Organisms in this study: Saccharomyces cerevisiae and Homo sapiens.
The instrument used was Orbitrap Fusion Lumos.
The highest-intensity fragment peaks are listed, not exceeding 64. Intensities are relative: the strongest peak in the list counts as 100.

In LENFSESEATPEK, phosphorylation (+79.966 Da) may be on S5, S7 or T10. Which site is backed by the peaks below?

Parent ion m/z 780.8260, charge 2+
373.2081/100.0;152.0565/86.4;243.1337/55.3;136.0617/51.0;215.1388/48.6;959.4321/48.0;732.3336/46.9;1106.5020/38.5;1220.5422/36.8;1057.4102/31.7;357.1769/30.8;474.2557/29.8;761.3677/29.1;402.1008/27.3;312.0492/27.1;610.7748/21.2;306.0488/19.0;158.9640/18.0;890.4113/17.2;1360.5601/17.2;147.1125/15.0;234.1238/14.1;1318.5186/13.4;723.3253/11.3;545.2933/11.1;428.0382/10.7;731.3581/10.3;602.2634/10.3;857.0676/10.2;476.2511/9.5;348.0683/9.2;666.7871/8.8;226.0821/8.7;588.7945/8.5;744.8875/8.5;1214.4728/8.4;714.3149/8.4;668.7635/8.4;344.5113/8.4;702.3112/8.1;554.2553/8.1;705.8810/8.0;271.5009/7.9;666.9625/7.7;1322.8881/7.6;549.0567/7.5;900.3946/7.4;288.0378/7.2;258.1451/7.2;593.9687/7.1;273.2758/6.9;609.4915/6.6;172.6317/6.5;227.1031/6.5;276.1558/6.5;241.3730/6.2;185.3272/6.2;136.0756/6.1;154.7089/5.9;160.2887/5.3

For y7 at 761.3677 and y8 at 890.4113, S5 gives a match and placement on S7 gives none. A fit to y4 at 474.2557, y7 at 761.3677 and y8 at 890.4113 is obtained with S5 and not with T10. The location is S5: LENFS[Phospho]ESEATPEK.

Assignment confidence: high
What each peak is:
y1 147.1125
y2 276.1558
y3 373.2081
y4 474.2557
y5 545.2933
y7 761.3677
y8 890.4113
y9 1057.4102
y11 1318.5186
b2 243.1337
b3 357.1769
y2-H2O 258.1451
y9-H3PO4 959.4321
y10-H3PO4 1106.5020
y11-H3PO4 1220.5422
y11-H3PO4^2+ 610.7748
b6-H3PO4 702.3112
a2 215.1388
int PE 227.1031